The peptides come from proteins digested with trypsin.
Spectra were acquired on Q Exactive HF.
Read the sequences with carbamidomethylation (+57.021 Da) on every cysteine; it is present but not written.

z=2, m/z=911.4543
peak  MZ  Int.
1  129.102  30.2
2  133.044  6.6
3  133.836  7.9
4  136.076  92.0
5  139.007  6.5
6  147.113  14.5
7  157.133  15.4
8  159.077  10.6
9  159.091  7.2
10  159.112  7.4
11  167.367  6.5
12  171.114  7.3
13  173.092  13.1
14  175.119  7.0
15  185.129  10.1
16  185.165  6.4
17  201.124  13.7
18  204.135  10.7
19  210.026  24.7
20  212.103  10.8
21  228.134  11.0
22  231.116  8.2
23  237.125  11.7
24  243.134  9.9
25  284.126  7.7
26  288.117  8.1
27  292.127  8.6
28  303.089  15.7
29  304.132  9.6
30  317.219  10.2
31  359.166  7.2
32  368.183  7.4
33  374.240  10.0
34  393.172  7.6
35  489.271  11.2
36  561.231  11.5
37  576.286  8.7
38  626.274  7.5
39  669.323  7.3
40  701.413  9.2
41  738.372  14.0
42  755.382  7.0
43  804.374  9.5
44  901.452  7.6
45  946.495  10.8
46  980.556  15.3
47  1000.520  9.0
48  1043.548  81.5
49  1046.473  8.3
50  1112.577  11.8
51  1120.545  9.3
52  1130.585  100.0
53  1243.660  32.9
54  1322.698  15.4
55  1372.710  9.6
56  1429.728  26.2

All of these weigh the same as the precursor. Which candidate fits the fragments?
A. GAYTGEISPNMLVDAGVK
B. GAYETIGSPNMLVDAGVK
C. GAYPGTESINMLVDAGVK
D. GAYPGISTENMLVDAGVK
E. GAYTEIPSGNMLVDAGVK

A, sequence GAYTGEISPNMLVDAGVK. b and y ion matches: 12 for A, 8 for B, 6 for C, 6 for D and 8 for E.

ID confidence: 0.99
Identified fragments:
1130.585: y(11)
136.076: imm Y
1043.548: y(10)
1243.660: y(12)
129.102: y(1)-H2O
1429.728: y(14)
147.113: y(1)
201.124: IS internal
1112.577: y(11)-H2O
561.231: b(6)-H2O
489.271: y(5)
228.134: AGV internal
212.103: PN internal
946.495: y(9)
159.077: TG internal
374.240: y(4)
243.134: EI internal
1372.710: y(13)
701.413: y(7)
292.127: b(3)
288.117: TGE internal
393.172: b(4)